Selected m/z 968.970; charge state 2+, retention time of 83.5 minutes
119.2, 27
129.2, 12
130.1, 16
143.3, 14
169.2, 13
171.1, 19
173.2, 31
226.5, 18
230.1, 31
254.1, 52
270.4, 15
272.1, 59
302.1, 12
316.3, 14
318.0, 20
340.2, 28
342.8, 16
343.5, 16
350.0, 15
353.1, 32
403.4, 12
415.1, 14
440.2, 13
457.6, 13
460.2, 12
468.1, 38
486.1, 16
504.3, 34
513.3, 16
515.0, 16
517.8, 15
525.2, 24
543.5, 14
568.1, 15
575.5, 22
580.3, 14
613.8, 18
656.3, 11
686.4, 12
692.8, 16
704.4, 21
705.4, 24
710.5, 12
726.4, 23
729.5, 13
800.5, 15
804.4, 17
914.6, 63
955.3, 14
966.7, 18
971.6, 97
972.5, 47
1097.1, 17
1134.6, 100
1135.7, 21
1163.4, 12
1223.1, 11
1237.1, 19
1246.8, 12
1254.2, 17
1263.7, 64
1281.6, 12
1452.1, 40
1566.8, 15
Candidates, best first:
#1 GLTVDGMEYGPIEATLDR - 0.99
PTMs: none | Elemental formula: C83H133N21O30S | Calculated monoisotopic mass: 1935.9248 Da | Bond coverage: 12 of 17 | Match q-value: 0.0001 | Protein match: Pseudouridine synthase (KEC54_21785, A0AAX3WC06) | Residues: 172-189 | Species: Methylorubrum extorquens | Observed mass: 1935.925 Da | Order not fixed by the main ion series: G1-L2, G6-M7, P11-I12, L16-R18
Assigned peaks:
119.2, 27 <?>
129.2, 12 <?>
130.1, 16 <?>
143.3, 14 <a2+>
169.2, 13 <?>
171.1, 19 <b2+>
173.2, 31 <?>
226.5, 18 <?>
230.1, 31 <?>
254.1, 52 <b3-H2O+>
270.4, 15 <?>
272.1, 59 <b3+>
302.1, 12 <?>
316.3, 14 <?>
318.0, 20 <?>
340.2, 28 <?>
342.8, 16 <?>
343.5, 16 <?>
350.0, 15 <?>
353.1, 32 <?>
403.4, 12 <y3+>
415.1, 14 <?>
440.2, 13 <?>
457.6, 13 <?>
460.2, 12 <?>
468.1, 38 <?>
486.1, 16 <?>
504.3, 34 <y4+>
513.3, 16 <?>
515.0, 16 <?>
517.8, 15 <?>
525.2, 24 <?>
543.5, 14 <?>
568.1, 15 <?>
575.5, 22 <y5+>
580.3, 14 <?>
613.8, 18 <?>
656.3, 11 <b7-H2O+>
686.4, 12 <y6-H2O+>
692.8, 16 <?>
704.4, 21 <y6+>
705.4, 24 <?>
710.5, 12 <?>
726.4, 23 <y13++>
729.5, 13 <?>
800.5, 15 <y7-NH3+>
804.4, 17 <?>
914.6, 63 <y8+>
955.3, 14 <?>
966.7, 18 <?>
971.6, 97 <y9+>
972.5, 47 <y9+ isotope>
1097.1, 17 <?>
1134.6, 100 <y10+>
1135.7, 21 <y10+ isotope>
1163.4, 12 <?>
1223.1, 11 <?>
1237.1, 19 <?>
1246.8, 12 <?>
1254.2, 17 <?>
1263.7, 64 <y11+>
1281.6, 12 <?>
1452.1, 40 <?>
1566.8, 15 <y14+>

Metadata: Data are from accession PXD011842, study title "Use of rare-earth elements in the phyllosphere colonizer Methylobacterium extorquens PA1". The origin of the sample is Methylorubrum extorquens PA1. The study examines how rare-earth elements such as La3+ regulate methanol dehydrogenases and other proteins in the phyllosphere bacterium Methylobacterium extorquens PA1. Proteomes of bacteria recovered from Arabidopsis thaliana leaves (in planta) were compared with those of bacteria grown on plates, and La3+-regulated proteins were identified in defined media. Sample details: strain: PA1; material: bacterial cells. The proteins had been digested by trypsin. The instrument in this experiment was Orbitrap Fusion; ions were fragmented by HCD. MS2 resolution: low (0.5 m/z tolerance).